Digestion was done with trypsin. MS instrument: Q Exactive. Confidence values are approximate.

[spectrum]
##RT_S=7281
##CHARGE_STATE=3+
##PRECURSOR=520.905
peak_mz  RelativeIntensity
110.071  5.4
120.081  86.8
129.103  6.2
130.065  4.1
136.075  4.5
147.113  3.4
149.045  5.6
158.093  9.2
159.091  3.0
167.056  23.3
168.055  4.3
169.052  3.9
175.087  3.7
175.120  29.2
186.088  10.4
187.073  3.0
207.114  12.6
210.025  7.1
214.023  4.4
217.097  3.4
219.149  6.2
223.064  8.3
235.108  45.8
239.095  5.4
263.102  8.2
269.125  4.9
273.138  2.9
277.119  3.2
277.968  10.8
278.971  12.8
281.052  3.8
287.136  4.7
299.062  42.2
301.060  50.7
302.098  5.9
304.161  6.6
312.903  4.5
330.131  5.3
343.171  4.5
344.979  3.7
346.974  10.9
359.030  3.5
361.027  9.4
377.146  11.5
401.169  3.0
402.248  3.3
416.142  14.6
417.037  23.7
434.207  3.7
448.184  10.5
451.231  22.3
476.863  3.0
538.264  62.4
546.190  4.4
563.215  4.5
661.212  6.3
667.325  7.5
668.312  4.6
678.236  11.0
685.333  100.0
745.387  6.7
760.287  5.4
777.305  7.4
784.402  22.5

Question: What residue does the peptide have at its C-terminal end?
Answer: R = arginine.

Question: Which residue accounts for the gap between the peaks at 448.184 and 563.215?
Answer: The gap amounts to 115.031; the matching residue is aspartate (D) at residue mass 115.027.

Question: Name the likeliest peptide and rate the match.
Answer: DFNADDVVFSFER (confidence 99%)

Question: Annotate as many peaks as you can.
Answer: y1 +R (175.120); y2 +E (304.161); y3 +F (451.231); y4 +S (538.264); y5 +F (685.333); y5²⁺ (343.171); y6 +V (784.402); b2 +DF (263.102); b3 +N (377.146); b4 +A (448.184); b5 +D (563.215); b6 +D (678.236); b7 +V (777.305); y1-NH3 (158.093); y2-NH3 (287.136); y3-NH3 (434.207); y5-H2O (667.325); y5-NH3 (668.312); b5-NH3 (546.190); b6-NH3 (661.212); b7-NH3 (760.287); a2 (235.108); internal-NA (186.088); internal-AD (187.073); internal-FE (277.119); internal-ADD (302.098); internal-DDV (330.131); internal-ADDV (401.169); internal-NADD (416.142); imm. F (120.081)

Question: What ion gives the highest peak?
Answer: Peak m/z 685.333 -> y5: the last 5 residues (FSFER), charge 1+.

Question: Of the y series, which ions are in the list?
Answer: y1, y2, y3, y4, y5 and y6.